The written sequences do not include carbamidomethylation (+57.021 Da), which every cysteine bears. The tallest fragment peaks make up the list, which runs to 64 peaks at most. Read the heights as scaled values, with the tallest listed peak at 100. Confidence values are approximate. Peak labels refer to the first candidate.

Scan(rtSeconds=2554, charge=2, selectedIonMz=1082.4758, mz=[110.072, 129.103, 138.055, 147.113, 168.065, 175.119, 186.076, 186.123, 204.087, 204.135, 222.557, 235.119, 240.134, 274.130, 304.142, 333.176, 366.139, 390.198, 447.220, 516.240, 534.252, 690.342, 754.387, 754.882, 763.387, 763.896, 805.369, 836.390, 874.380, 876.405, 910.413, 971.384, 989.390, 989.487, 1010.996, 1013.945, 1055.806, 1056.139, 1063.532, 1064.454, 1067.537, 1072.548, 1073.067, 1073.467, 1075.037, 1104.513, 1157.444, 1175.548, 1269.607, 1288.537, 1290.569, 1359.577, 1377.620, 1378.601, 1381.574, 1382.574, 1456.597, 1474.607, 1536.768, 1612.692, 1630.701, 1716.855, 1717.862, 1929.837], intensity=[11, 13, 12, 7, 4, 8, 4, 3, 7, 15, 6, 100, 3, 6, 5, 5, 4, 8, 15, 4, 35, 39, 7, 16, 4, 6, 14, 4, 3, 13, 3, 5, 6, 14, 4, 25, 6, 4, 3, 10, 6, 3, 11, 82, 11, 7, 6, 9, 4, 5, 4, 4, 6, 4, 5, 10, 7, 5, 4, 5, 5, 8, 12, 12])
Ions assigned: {"Imm-H": 110.072, "y1-H2O+": 129.103, "y1+": 147.113, "y2-H2O+": 186.123, "y2+": 204.135, "b2+": 235.119, "b3-H2O+": 304.142, "y3+": 333.176, "y4+": 390.198, "y5+": 447.220, "y6-H2O+": 516.240, "y6+": 534.252, "y8+": 690.342, "y9+": 805.369, "b9+": 874.380, "y10+": 876.405, "b10-H2O+": 971.384, "b10+": 989.390, "y11+": 989.487, "y22++": 1013.945, "precursor-H2O++": 1073.467, "y12+": 1104.513, "b12-H2O+": 1157.444, "y13+": 1175.548, "b13+": 1288.537, "y14+": 1290.569, "b14+": 1359.577, "y15+": 1377.620, "b15-H2O+": 1456.597, "b15+": 1474.607, "b17-H2O+": 1612.692, "b17+": 1630.701, "y21+": 1929.837}
Proposed sequence: HPSSSGSFSDADLADGVSGGEGK [99%]
Elemental formula: C88H134N26O38; Monoisotopic mass: 2162.9352 Da; Error: +0.8 ppm; Protein: CD99 antigen (CD99, P14209); Organism: Homo sapiens; Observed mass: 2162.937 Da; Stretches of unproven order: S3-F8, G16-V17

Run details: This one is from Homo sapiens. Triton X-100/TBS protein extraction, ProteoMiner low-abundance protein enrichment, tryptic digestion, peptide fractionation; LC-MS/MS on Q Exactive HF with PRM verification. Sample conditions: material: bladder tissue; method: LC-MS/MS, Q Exactive HF. Peptide fragmentation: HCD.